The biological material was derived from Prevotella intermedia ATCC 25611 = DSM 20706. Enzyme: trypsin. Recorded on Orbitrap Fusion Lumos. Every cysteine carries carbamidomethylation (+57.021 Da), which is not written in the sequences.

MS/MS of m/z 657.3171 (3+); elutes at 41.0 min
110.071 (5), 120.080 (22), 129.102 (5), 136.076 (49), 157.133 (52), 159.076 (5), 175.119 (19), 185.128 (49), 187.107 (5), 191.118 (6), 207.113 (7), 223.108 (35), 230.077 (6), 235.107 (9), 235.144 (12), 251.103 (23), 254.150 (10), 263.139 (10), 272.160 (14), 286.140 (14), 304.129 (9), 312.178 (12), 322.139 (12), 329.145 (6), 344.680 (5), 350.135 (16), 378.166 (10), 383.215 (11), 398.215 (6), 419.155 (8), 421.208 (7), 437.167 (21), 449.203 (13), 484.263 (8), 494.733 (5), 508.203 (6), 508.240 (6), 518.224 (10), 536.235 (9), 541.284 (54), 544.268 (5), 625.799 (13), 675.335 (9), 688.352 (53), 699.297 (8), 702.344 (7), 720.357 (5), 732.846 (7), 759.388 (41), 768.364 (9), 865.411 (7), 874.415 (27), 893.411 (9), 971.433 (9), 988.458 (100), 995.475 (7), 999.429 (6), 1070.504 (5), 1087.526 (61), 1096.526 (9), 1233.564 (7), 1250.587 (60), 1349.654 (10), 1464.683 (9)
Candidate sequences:
1. LASYADVYVNDAFGTAHR, 99%
PTMs: none
Matched intensity: 92%
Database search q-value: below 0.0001
Neutral mass: 1968.929 Da
Stretches of unproven order: L1-A2
Annotated peaks:
110.071 5 Imm-H
120.080 22 Imm-F
129.102 5 unknown
136.076 49 Imm-Y
157.133 52 a2
159.076 5 internal AS
175.119 19 y1
185.128 49 b2
187.107 5 unknown
191.118 6 unknown
207.113 7 internal YA-CO
223.108 35 internal SY-CO
230.077 6 internal ND
235.107 9 internal YA
235.144 12 internal VY-CO
251.103 23 internal SY
254.150 10 b3-H2O
263.139 10 internal VY
272.160 14 b3
286.140 14 internal ADV
304.129 9 internal ASY-H2O
312.178 12 y2
322.139 12 internal ASY
329.145 6 internal VND
344.680 5 y6²⁺
350.135 16 internal YAD
378.166 10 internal DVY
383.215 11 y3
398.215 6 unknown
419.155 8 unknown
421.208 7 unknown
437.167 21 internal SYAD
449.203 13 internal YADV
484.263 8 y4
494.733 5 y9²⁺
508.203 6 unknown
508.240 6 unknown
518.224 10 unknown
536.235 9 unknown
541.284 54 y5
544.268 5 y10²⁺
625.799 13 y11²⁺
675.335 9 y12²⁺
688.352 53 y6
699.297 8 unknown
702.344 7 b7-H2O
720.357 5 b7
732.846 7 y13²⁺
759.388 41 y7
768.364 9 y14²⁺
865.411 7 b8-H2O
874.415 27 y8
893.411 9 y16²⁺
971.433 9 y9-NH3
988.458 100 y9
995.475 7 unknown
999.429 6 unknown
1070.504 5 y10-NH3
1087.526 61 y10
1096.526 9 b10
1233.564 7 y11-NH3
1250.587 60 y11
1349.654 10 y12
1464.683 9 y13